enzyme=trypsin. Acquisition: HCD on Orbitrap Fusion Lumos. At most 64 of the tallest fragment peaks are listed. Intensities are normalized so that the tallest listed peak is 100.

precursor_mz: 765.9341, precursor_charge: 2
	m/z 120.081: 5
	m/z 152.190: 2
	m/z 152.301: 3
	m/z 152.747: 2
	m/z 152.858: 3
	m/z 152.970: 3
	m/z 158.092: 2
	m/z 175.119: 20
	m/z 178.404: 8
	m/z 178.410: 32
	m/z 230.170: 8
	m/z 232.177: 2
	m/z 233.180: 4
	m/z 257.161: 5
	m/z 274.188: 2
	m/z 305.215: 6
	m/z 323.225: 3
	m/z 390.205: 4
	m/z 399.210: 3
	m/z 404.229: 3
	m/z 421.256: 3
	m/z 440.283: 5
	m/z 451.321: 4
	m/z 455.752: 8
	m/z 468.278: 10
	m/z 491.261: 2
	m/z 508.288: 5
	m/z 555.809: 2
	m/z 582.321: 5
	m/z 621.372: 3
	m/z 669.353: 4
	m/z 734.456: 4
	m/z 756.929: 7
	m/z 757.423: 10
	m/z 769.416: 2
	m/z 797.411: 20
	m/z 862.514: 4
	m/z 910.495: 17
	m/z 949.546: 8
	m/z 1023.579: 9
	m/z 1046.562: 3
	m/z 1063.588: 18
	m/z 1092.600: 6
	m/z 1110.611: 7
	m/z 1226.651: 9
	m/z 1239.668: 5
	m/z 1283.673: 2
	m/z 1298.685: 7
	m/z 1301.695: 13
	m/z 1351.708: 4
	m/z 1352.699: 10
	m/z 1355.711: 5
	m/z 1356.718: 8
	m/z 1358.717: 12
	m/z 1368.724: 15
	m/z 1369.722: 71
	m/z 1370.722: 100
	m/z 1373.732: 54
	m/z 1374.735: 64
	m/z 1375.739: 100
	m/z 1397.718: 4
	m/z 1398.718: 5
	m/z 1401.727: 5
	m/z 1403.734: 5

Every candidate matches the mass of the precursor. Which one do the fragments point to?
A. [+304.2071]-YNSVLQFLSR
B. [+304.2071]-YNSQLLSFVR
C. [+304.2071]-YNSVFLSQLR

(B)

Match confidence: confident, 99%
Assigned peaks:
m/z 120.081: Imm-F
m/z 158.092: y(1)-17
m/z 175.119: y(1)
m/z 257.161: y(2)-17
m/z 274.188: y(2)
m/z 305.215: intact tag
m/z 404.229: y(3)-17
m/z 421.256: y(3)
m/z 440.283: a(1)
m/z 468.278: b(1)
m/z 491.261: y(4)-17
m/z 508.288: y(4)
m/z 582.321: b(2)
m/z 621.372: y(5)
m/z 669.353: b(3)
m/z 734.456: y(6)
m/z 756.929: prec-18^2
m/z 757.423: prec-17^2
m/z 769.416: a(4)
m/z 797.411: b(4)
m/z 862.514: y(7)
m/z 910.495: b(5)
m/z 949.546: y(8)
m/z 1023.579: b(6)
m/z 1046.562: y(9)-17
m/z 1063.588: y(9)
m/z 1092.600: b(7)-18
m/z 1110.611: b(7)
m/z 1239.668: b(8)-18